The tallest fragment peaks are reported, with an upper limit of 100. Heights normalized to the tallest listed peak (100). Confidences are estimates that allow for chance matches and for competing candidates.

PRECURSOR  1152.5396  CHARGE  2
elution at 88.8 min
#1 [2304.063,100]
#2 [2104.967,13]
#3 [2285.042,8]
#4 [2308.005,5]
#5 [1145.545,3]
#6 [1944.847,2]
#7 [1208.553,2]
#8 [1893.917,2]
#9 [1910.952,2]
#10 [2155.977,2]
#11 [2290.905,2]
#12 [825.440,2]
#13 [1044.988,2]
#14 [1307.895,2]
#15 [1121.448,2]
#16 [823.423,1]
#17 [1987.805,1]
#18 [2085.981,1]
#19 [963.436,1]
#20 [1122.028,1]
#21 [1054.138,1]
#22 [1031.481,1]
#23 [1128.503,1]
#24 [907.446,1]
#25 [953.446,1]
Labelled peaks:
1208.553 → y11
2104.967 → y20
823.423 → b8
Match: AQPVQVAEGSEPDGFW(+31.99)EALGGK
Estimated probability: 25%
Also possible: other (75%)

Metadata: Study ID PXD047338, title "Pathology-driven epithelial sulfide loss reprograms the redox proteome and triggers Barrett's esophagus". The sample was sourced from Homo sapiens. Recorded for this sample: material: esophageal biopsy. Digestion: trypsin. The instrument used was timsTOF Pro 2.